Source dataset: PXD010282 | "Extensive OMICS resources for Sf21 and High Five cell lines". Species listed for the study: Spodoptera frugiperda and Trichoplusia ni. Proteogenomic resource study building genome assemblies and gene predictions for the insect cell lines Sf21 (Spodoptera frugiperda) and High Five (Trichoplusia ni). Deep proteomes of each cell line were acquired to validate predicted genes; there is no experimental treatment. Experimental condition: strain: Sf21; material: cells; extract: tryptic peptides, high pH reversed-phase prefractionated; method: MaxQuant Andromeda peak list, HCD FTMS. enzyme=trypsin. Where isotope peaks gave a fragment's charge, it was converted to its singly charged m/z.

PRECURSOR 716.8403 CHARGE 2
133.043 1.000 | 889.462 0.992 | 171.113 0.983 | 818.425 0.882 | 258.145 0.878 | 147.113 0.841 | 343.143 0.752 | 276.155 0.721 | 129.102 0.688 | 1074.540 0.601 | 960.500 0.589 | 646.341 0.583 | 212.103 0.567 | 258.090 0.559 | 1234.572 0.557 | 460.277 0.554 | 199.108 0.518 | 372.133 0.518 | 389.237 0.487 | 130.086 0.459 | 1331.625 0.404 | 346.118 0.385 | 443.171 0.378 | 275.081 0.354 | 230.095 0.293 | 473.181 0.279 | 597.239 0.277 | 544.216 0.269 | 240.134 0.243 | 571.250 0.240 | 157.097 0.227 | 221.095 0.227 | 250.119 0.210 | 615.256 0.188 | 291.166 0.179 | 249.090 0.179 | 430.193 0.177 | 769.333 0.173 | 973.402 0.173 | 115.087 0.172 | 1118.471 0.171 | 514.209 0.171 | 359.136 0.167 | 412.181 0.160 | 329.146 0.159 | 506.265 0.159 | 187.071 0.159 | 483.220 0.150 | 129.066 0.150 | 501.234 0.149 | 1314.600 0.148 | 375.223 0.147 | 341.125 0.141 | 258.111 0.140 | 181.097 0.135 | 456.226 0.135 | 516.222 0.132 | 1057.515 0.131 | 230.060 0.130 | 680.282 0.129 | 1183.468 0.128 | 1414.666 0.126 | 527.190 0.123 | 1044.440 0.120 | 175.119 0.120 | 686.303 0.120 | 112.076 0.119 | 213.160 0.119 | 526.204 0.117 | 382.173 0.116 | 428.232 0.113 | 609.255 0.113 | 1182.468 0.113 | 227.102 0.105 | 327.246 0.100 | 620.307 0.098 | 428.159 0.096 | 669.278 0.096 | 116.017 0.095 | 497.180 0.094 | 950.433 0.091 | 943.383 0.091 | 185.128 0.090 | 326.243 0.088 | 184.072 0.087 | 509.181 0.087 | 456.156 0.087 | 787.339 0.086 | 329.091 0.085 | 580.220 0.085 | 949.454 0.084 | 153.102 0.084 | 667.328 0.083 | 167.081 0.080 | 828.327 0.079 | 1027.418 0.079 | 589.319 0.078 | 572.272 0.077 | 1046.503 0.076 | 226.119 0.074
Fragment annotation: 147.113 y1 +K; 276.155 y2 +E; 389.237 y3 +I; 460.277 y4 +A; 589.319 y5 +E; 646.341 y6 +G; 818.425 y8 +TA; 889.462 y9 +A; 960.500 y10 +A; 1074.540 y11 +N; 1234.572 y12 +C[+57.0215]; 1331.625 y13 +P; 199.108 b2 +TP; 359.136 b3 +C[+57.0215]; 473.181 b4 +N; 544.216 b5 +A; 615.256 b6 +A; 787.339 b8 +TA; 973.402 b10 +GE; 1044.440 b11 +A; 129.102 y1-18; 130.086 y1-17; 258.145 y2-18; 1057.515 y11-17; 1314.600 y13-17; 181.097 b2-18; 341.125 b3-18; 456.156 b4-17; 526.204 b5-18; 527.190 b5-17; 597.239 b6-18; 769.333 b8-18; 1027.418 b11-17; 171.113 a2; 516.222 a5; 129.066 int. AG; 185.128 int. AI; 187.071 int. GE; 230.095 int. PC[+57.0215]-28; 258.090 int. PC[+57.0215]; 275.081 int. C[+57.0215]N; 329.146 int. AGEA; 346.118 int. C[+57.0215]NA; 372.133 int. PC[+57.0215]N; 443.171 int. PC[+57.0215]NA; 514.209 int. PC[+57.0215]NAA; 133.043 immonium C(cam)
Ranking:
- TPC[+57.0215]NAATAGEAIEK: near certain, 99%
Modified residues: carbamidomethylation on C3
Theoretical neutral mass: 1431.6664 Da
Intensity explained: 70%
Cleavages seen: 12 of 13
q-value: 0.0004
Observed mass: 1431.666 Da